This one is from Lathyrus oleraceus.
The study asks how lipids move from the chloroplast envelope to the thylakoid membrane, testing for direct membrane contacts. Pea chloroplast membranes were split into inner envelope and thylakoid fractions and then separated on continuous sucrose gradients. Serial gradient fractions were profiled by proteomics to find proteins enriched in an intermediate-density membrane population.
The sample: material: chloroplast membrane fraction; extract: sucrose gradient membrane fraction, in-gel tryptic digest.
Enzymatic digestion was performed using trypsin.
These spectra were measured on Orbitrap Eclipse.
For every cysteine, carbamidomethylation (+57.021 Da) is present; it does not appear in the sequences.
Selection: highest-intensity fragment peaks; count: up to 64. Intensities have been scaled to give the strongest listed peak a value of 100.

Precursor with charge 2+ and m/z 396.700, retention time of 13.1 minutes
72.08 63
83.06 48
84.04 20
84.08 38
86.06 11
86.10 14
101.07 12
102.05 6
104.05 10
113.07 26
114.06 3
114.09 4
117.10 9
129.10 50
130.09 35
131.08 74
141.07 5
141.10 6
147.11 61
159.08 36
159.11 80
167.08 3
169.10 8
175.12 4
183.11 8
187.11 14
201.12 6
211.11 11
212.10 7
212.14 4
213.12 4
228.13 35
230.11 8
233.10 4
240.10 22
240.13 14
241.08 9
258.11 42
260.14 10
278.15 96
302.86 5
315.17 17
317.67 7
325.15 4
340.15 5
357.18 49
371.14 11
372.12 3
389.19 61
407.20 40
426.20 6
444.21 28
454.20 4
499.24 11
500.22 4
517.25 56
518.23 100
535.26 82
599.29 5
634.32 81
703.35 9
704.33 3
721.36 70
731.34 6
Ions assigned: 147.11 y1 | 278.15 y2 | 407.20 y3 | 535.26 y4 | 634.32 y5 | 317.67 y5++ | 721.36 y6 | 159.08 b2 | 129.10 y1-H2O | 130.09 y1-NH3 | 260.14 y2-H2O | 389.19 y3-H2O | 517.25 y4-H2O | 518.23 y4-NH3 | 703.35 y6-H2O | 704.33 y6-NH3 | 141.07 b2-H2O | 240.13 b3-H2O | 131.08 a2 | 159.11 int. SV-CO | 169.10 int. SV-H2O | 187.11 int. SV | 228.13 int. VQ | 230.11 int. QE-CO | 240.10 int. QE-H2O | 258.11 int. QE | 315.17 int. SVQ | 357.18 int. VQE | 444.21 int. SVQE | 72.08 imm(V) | 84.04 imm(E-H2O) | 84.08 imm(K-NH3) | 101.07 imm(Q) | 102.05 imm(E) | 104.05 imm(M)
Top hit: ASVQEMK
Reliability: near certain
Modifications: none | Chemical formula: C32H57N9O12S | Monoisotopic mass: 791.3847 Da | Share of listed intensity explained: 85% | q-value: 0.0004 | Protein match: Thylakoid lumenal 29 kDa protein (KIW84_022219, A0A9D4YA34) | Species: Pisum sativum